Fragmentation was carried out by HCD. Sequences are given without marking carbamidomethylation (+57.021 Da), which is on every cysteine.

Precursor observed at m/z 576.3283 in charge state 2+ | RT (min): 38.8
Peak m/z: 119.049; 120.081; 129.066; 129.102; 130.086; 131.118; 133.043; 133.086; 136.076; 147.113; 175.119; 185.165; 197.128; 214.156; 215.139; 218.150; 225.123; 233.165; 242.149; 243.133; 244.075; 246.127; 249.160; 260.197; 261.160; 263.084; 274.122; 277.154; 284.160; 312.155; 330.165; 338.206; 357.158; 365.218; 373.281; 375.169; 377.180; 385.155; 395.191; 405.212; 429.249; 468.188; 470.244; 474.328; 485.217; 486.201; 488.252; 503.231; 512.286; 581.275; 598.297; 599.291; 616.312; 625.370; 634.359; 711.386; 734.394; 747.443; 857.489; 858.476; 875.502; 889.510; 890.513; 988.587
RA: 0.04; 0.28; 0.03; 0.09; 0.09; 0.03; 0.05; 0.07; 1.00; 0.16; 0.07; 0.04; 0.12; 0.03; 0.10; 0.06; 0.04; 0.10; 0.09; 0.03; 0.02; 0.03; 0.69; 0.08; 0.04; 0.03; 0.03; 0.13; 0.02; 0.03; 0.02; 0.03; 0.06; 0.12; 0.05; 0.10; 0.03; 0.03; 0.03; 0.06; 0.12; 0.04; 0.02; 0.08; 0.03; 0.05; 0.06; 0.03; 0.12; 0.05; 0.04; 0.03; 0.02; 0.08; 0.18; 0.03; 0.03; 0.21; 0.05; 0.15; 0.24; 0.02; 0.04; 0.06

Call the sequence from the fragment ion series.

Precursor m/z = 576.3283, charge = 2+, neutral mass = 1150.642 Da.

For the y series, read from the C-terminus and start from water plus a proton (19.018):
y1 147.113: +128.095 = K
y2 260.197: +113.084 = L/I
y3 373.281: +113.084 = L/I
y4 474.328: +101.047 = T
y5 634.359: +160.031 = C(+57.02)
y6 747.443: +113.084 = L/I
y7 875.502: +128.059 = Q
y8 988.587: +113.085 = L/I
Beyond the last y ion, up to the whole peptide (MH+): 163.06 = Y

Here is the b series, read from the N-terminus and starting from a proton (1.007):
b2 277.154: +276.147 = perhaps L/I + Y (order unknown)
b3 405.212: +128.058 = Q

The matching sequence is YLQICTLLK, which has a calculated mass of 1150.642 Da. The steps do not tell L from I, so the letters chosen there are not shown by the ladders.

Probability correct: 99%
Fragment assignments:
129.102	y1-H2O
130.086	y1-NH3
133.043	C(cam) immonium
136.076	Y immonium
147.113	y1
197.128	int. TL-H2O
214.156	int. LQ-CO
215.139	int. TL
242.149	int. LQ
246.127	int. IC-CO
249.160	a2
260.197	y2
274.122	int. IC
277.154	b2
357.158	int. ICT-H2O
365.218	y6-H2O(2+)
373.281	y3
375.169	int. ICT
405.212	b3
429.249	y7-H2O(2+)
474.328	y4
488.252	int. ICTL
503.231	int. QICT
634.359	y5
747.443	y6
857.489	y7-H2O
858.476	y7-NH3
875.502	y7
988.587	y8